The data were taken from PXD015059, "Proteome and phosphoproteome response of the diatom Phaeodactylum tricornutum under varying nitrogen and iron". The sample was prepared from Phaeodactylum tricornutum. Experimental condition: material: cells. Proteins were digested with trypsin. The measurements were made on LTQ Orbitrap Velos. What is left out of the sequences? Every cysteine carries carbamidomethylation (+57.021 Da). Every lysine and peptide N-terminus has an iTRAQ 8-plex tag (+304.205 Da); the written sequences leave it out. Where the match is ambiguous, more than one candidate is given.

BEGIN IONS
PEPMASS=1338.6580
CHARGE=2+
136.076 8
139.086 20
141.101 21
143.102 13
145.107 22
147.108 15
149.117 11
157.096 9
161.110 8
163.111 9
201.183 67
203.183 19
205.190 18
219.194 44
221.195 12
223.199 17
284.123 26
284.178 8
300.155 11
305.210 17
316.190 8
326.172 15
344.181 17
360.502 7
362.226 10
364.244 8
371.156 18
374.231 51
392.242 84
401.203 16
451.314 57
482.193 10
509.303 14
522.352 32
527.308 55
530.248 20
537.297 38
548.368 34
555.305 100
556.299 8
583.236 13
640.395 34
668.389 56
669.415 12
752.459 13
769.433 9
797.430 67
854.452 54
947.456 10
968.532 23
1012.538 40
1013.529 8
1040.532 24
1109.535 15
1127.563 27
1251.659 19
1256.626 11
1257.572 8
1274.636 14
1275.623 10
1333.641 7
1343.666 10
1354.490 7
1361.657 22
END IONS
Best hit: SYIEGWSFSPADSEM[Oxidation]FAK (confidence 99%)
Mods: oxidation on M15 | Formula: C108[13C]14H178N26[15N]2O37S | Mass error: -0.9 ppm | Explained intensity: 58% | Cleavages seen: 12 of 17 | Source protein: Translation elongation factor EF1B beta/delta subunit guanine nucleotide exchange domain-containing protein (PTTT1_LOCUS23195, A0A8J9X2J4) | Protein positions: 59-76 | Species: Phaeodactylum tricornutum | Measured neutral mass: 2675.301 Da
Peak labels:
mz,ion
136.076,imm. Y
284.123,internal-PAD
300.155,internal-IEG
305.210,whole tag
364.244,a1
371.156,internal-SPAD
392.242,b1
451.314,y1
522.352,y2
527.308,a2
537.297,b2-H2O
555.305,b2
640.395,a3
668.389,b3
669.415,y3
752.459,y4-CH4SO
769.433,a4
797.430,b4
854.452,b5
968.532,y6-CH4SO
1012.538,a6
1040.532,b6
1127.563,b7
1256.626,b8-H2O
1274.636,b8
1361.657,b9